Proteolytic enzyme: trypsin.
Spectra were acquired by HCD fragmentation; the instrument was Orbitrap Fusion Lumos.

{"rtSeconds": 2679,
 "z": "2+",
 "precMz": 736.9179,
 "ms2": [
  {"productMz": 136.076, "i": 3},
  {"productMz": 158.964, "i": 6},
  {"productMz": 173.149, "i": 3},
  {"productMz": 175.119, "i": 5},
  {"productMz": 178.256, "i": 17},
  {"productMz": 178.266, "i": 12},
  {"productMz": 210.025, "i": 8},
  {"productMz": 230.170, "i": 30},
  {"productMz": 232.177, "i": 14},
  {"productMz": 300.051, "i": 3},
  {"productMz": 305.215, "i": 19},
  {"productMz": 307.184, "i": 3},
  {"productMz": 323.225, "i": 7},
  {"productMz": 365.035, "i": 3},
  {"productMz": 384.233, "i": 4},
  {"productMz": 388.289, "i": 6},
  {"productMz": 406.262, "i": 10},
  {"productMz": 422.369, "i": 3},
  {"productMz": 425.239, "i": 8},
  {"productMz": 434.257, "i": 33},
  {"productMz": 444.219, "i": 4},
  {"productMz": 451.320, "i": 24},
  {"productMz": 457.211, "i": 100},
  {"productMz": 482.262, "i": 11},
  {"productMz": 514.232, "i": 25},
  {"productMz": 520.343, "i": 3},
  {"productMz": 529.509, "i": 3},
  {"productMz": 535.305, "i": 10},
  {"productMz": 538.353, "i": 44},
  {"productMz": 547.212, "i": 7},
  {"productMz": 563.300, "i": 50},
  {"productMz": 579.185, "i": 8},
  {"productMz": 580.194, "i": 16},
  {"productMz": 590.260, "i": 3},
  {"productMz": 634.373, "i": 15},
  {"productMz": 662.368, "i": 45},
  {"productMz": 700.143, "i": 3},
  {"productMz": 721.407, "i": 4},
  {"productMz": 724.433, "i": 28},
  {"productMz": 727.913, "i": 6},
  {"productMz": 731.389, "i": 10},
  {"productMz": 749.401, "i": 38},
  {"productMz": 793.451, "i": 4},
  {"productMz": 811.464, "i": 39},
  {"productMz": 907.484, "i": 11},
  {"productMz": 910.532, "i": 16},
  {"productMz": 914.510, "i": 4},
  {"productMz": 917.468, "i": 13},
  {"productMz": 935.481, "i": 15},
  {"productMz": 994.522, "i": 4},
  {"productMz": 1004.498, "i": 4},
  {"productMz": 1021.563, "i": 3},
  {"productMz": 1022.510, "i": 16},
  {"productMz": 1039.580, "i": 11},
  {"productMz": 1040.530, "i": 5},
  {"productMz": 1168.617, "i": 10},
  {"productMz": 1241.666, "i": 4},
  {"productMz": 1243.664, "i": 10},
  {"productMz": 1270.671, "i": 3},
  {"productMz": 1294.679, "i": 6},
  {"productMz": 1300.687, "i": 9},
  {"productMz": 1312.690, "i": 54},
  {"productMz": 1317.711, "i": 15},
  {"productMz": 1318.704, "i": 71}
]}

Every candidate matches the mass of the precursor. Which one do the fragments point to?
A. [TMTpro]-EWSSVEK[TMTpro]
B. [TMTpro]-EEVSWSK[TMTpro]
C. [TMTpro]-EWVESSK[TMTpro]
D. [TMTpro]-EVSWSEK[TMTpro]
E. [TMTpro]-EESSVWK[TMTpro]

B fits best.

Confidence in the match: very high, 99%
Assigned peaks:
cleaved tag	305.215
a1	406.262
b1	434.257
y1	451.320
y2-H2O	520.343
a2	535.305
y2	538.353
b2	563.300
a3	634.373
b3	662.368
a4	721.407
y3	724.433
precursor-H2O^2	727.913
b4-H2O	731.389
b4	749.401
y4-H2O	793.451
y4	811.464
a5	907.484
y5	910.532
b5-H2O	917.468
b5	935.481
a6	994.522
b6-H2O	1004.498
y6-H2O	1021.563
b6	1022.510
y6	1039.580